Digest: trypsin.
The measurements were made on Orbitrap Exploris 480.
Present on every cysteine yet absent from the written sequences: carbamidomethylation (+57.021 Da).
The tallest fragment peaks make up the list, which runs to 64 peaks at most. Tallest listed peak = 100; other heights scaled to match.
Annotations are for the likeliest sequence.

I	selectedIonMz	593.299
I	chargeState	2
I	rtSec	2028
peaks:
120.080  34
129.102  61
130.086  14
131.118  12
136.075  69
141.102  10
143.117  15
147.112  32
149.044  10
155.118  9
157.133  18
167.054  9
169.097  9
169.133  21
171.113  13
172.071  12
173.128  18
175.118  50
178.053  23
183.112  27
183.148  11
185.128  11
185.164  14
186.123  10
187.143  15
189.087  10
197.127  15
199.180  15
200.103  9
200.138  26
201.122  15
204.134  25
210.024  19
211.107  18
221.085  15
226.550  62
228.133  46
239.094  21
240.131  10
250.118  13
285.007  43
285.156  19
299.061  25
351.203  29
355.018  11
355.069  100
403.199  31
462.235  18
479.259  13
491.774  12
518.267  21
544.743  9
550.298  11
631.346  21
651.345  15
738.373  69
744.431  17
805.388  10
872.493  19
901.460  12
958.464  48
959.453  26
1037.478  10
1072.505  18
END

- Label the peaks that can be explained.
  y1 = 147.11 | y2 = 204.13 | y3 = 351.20 | y4 = 479.26 | y5 = 550.30 | y6 = 651.35 | y7 = 738.37 | y9 = 958.46 | y10 = 1072.51 | b2 = 228.13 | b3 = 285.16 | y1-H2O = 129.10 | y1-NH3 = 130.09 | y2-H2O = 186.12 | y4-NH3 = 462.24 | b2-NH3 = 211.11 | a2 = 200.14 | immonium F = 120.08 | immonium Y = 136.08

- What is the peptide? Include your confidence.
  {"LNGYSTAQFGK": "very high"}

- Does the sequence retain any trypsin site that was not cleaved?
  No site was missed.